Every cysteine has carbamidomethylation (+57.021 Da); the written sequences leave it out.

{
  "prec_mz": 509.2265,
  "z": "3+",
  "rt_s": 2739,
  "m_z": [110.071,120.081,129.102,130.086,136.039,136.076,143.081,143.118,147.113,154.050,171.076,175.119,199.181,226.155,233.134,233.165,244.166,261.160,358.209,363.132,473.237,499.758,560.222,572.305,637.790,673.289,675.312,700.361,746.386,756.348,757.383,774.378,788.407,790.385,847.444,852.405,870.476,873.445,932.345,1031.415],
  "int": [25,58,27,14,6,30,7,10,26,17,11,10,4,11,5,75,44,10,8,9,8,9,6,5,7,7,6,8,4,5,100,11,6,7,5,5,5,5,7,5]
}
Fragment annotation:
147.113,y1 +K
244.166,y2 +P
363.132,b3 +SM(ox)Q
129.102,y1-18
130.086,y1-17
226.155,y2-18
746.386,y6-18
637.790,y10-17^2
171.076,b2-64
110.071,immonium H
120.081,immonium F
136.076,immonium Y
Peptide matches:
* SM(ox)QFDHYEEVPK (65%)
Neutral mass: 1524.658 Da

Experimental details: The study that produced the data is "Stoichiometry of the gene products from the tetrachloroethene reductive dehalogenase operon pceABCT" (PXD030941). Material from Dehalobacter restrictus was analysed. Cleavage enzyme: trypsin. Measured on Orbitrap Exploris 480 (HCD).